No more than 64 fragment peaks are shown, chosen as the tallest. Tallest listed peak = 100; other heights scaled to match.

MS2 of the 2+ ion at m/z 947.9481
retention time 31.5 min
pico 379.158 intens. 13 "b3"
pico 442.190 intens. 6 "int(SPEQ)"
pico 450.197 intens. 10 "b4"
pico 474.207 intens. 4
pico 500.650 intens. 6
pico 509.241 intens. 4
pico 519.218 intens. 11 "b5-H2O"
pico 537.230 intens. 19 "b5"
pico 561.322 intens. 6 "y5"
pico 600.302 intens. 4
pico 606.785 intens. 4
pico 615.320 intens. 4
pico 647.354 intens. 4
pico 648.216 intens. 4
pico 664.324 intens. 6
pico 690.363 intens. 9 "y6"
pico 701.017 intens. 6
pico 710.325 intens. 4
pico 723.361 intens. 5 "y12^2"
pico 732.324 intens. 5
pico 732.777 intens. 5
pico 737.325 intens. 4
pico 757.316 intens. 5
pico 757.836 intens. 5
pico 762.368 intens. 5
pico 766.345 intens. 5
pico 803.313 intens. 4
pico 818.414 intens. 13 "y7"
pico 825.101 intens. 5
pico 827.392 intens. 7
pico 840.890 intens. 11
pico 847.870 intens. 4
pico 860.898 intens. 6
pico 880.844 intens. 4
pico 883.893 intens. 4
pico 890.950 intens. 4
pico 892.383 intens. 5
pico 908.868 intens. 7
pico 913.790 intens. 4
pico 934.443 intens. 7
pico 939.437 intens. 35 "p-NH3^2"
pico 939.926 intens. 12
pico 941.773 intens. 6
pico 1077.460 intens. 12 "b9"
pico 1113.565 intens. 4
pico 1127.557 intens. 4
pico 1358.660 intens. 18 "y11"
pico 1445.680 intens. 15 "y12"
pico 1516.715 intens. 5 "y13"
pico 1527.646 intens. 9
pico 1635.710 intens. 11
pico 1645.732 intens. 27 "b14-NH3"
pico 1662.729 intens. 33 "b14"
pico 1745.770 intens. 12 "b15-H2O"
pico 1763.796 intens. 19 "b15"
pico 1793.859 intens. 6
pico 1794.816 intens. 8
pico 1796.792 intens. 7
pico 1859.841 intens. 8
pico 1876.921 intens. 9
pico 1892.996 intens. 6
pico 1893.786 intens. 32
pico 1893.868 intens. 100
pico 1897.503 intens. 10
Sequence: NTYASPEQWQEKAETL (confidence 99%)
Molecular formula: C83H123N21O30 | Precursor mass error: +3.8 ppm | From protein: Phosphoenolpyruvate carboxykinase (ATP) (pckA, Q8X733) | Position in protein: 498-513 | Measured neutral mass: 1893.882 Da | Specificity: one end was not made by the enzyme

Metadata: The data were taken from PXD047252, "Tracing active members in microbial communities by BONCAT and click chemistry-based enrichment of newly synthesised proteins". Species listed for the study: Saccharomyces cerevisiae and Escherichia coli str. K-12 substr. W3110. The study develops a workflow to enrich newly synthesised proteins labelled by BONCAT (azidohomoalanine) using click chemistry and streptavidin affinity capture for metaproteomics. It was tested on a mixture of AHA-labelled E. coli shifted from glucose to lactose and unlabelled yeast. It was then applied to a laboratory biogas reactor community shifted from glucose to ethanol. Experimental condition: extract: newly synthesised protein eluate (amino acid-blocked streptavidin beads). Protein cleavage by trypsin. The data come from Bruker Daltonics timsTOF series.